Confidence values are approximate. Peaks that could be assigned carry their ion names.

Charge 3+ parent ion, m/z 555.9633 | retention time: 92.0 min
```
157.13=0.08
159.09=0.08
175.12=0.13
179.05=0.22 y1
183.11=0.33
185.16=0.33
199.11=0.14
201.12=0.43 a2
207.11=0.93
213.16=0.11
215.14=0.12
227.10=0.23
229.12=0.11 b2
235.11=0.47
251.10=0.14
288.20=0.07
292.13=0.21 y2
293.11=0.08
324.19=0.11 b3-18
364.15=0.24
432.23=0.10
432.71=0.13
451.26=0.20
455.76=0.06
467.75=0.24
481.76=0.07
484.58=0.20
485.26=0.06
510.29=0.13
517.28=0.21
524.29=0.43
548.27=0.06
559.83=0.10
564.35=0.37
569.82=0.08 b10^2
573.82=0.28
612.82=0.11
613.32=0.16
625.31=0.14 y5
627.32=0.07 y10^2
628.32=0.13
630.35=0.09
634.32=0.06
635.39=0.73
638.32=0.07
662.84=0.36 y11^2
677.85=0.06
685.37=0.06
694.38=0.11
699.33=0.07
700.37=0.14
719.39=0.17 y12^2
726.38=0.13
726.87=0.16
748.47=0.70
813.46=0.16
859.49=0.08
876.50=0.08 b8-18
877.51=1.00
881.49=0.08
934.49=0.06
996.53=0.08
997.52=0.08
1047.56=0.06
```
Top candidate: EVLADRPLFPHVLC[Carbamidomethyl]
Confidence: almost certain
PTMs: carbamidomethylation on C14; Molecular formula: C76H120N20O20S; Precursor mass error: -1.7 ppm; Share of listed intensity explained: 16%; Neutral mass: 1664.868 Da; Specificity: one end was not made by the enzyme

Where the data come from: Organism of origin: Cricetulus griseus. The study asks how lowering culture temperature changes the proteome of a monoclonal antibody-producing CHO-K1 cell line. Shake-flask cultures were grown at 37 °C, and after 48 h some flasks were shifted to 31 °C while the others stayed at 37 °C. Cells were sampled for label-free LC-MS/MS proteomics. Enzyme used for proteolysis: trypsin. How were the spectra acquired? On Orbitrap Eclipse, using HCD.